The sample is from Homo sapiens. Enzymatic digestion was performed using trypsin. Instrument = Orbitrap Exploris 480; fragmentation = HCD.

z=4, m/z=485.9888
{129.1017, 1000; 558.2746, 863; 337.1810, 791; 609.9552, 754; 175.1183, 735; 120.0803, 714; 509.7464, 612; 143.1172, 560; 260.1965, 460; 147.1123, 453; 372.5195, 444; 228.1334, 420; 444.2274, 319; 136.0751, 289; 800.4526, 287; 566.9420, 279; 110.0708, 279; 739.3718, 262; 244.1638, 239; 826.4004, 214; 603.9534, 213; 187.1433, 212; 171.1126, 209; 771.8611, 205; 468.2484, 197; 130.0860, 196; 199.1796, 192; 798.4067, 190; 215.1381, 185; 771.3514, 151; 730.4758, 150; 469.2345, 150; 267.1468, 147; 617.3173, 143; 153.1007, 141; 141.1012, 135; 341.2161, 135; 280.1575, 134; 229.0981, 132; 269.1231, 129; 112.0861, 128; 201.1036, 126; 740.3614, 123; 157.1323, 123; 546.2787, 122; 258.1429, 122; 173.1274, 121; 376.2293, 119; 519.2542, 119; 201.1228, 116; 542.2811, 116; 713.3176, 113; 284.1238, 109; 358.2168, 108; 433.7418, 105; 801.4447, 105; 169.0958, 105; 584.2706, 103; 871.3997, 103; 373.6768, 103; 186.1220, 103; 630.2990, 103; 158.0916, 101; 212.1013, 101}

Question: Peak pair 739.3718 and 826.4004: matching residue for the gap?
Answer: The interval measures 87.0286 and matches serine (S), residue mass 87.0320.

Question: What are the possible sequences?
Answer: IERPGEGSPMVDNPMRR (confidence 0.99)

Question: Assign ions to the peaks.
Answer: y_9(2+) (558.2746), y_5(2+) (337.1810), y_16(3+) (609.9552), y_1 (175.1183), y_8(2+) (509.7464), y_9(3+) (372.5195), y_7(2+) (444.2274), y_15(3+) (566.9420), b_7 (739.3718), b_8 (826.4004), y_14(2+) (771.8611), a_8 (798.4067), a_2 (215.1381), y_6-NH3 (771.3514), y_4(2+) (280.1575), Imm-R-NH3 (112.0861), y_4-NH3 (542.2811), int PGE (284.1238), y_11(2+) (630.2990), y_1-NH3 (158.0916)

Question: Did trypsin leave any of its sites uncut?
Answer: n = 1; after R16.

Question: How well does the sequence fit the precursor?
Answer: Taking 485.9912 as the calculated m/z, the error equals -4.9 ppm.

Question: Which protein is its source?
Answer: E3 ubiquitin-protein ligase UHRF1 (UHRF1, Q96T88), residues 280 to 296.

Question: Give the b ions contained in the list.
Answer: b7 and b8.